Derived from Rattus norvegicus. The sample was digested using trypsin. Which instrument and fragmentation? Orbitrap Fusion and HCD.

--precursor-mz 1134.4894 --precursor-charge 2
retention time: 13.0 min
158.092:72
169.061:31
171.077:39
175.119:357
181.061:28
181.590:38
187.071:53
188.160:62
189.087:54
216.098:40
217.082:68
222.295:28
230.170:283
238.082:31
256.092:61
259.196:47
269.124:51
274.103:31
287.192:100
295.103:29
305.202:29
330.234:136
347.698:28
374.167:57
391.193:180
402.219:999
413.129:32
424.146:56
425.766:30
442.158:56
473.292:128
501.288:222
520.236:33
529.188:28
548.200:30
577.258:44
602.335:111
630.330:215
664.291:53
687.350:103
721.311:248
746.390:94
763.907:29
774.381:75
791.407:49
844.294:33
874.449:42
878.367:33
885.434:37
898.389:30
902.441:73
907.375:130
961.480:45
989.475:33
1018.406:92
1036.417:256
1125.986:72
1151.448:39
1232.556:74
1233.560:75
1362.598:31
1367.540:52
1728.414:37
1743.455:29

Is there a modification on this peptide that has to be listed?
Yes, namely a TMT 6/10/11-plex tag on the N-terminus.

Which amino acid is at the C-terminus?
R (arginine).

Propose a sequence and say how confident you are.
(+229.16)-GDVEGSQSQDEGEGSGESER
Probability: 99%
Runners-up: none

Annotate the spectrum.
[(158.092, "y1-NH3+"), (169.061, "internal-EG-H2O"), (175.119, "y1+"), (187.071, "internal-EG"), (189.087, "internal-ES-CO"), (216.098, "internal-SQ"), (217.082, "internal-ES"), (230.170, "intact tag"), (256.092, "internal-EGS-H2O"), (259.196, "a1+"), (274.103, "internal-EGS"), (287.192, "b1+"), (374.167, "y3-NH3+"), (391.193, "y3+"), (402.219, "b2+"), (473.292, "a3+"), (501.288, "b3+"), (520.236, "y4+"), (577.258, "y5+"), (602.335, "a4+"), (630.330, "b4+"), (664.291, "y6+"), (687.350, "b5+"), (721.311, "y7+"), (746.390, "a6+"), (774.381, "b6+"), (874.449, "a7+"), (902.441, "b7+"), (907.375, "y9+"), (961.480, "a8+"), (989.475, "b8+"), (1018.406, "y10-H2O+"), (1036.417, "y10+"), (1151.448, "y11+"), (1232.556, "b10+"), (1233.560, "b10+ iso1")]

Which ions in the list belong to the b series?
b1, b2, b3, b4, b5, b6, b7, b8 and b10.